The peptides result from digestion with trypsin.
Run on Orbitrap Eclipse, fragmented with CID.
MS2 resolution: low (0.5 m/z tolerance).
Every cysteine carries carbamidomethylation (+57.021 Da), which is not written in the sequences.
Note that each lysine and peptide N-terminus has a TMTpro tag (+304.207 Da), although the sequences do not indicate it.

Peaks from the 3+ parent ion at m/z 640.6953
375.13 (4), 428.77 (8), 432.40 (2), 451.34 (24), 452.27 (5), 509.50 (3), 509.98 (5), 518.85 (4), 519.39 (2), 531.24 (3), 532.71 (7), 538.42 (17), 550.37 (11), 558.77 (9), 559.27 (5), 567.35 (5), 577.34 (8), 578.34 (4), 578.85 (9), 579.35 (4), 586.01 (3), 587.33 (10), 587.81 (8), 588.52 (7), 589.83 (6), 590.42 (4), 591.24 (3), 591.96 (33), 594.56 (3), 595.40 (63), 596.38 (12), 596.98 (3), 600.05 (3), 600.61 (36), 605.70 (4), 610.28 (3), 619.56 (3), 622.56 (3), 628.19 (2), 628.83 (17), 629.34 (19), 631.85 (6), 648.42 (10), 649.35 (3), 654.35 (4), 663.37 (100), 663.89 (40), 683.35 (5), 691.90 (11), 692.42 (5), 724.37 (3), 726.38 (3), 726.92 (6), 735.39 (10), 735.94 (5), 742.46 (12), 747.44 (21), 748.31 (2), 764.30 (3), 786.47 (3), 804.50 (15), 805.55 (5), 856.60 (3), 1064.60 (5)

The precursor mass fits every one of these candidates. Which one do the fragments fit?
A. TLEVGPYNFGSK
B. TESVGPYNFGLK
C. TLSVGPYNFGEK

A fits best.

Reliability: confident
Fragment ions:
428.77,y5^2
451.34,y1
452.27,y1 isotope
519.39,b2
538.42,y2
558.77,y7^2
577.34,y3-18
587.33,y8^2
589.83,b8^2
595.40,y3
596.38,y3 isotope
648.42,b3
649.35,b3 isotope
663.37,b9^2
691.90,b10^2
735.39,b11^2
742.46,y4
747.44,b4
748.31,b4 isotope
786.47,b5-18
804.50,b5
805.55,b5 isotope
856.60,y5
1064.60,b7